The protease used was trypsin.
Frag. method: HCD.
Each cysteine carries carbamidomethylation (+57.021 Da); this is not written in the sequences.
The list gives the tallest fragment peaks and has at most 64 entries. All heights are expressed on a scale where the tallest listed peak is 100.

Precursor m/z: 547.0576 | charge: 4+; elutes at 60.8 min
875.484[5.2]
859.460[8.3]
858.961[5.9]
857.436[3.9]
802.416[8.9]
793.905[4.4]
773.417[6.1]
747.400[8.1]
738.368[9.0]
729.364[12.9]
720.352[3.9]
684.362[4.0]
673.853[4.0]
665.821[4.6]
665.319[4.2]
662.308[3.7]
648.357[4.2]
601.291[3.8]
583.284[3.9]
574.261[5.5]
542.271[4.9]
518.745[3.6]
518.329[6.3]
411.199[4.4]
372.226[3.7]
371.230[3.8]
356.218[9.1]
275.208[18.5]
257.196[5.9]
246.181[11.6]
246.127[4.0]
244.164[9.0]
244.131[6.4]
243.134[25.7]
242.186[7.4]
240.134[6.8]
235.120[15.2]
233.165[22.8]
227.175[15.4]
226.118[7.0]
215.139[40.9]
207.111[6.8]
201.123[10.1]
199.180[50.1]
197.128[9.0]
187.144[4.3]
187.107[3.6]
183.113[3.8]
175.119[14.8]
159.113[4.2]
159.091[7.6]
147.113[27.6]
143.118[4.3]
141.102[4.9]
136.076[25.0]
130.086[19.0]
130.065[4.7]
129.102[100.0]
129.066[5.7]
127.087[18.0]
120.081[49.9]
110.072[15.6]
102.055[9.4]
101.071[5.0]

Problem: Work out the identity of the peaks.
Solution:
| m/z | ion |
|---|---|
| 147.11 | y1 |
| 275.21 | y2 |
| 518.33 | y4 |
| 747.40 | y6 |
| 673.85 | y11(2+) |
| 738.37 | y12(2+) |
| 802.42 | y13(2+) |
| 858.96 | y14(2+) |
| 227.18 | b2 |
| 356.22 | b3 |
| 129.10 | y1-H2O |
| 130.09 | y1-NH3 |
| 257.20 | y2-H2O |
| 372.23 | y3-H2O |
| 187.11 | y3-NH3(2+) |
| 729.36 | y12-H2O(2+) |
| 793.91 | y13-NH3(2+) |
| 199.18 | a2 |
| 371.23 | int LKE |
| 102.06 | immonium E |
| 859.46 | y14(2+) M+1 |

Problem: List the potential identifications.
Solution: LLEILKEVENEKNDKDKK
Match probability: 99%

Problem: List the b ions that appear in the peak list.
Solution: b2 and b3.

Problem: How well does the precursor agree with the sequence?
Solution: We calculate m/z 547.0573, so the error is +0.5 ppm.

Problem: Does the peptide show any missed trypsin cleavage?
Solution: Missed cleavages: 4; C-terminal to K6, K12, K15 and K17.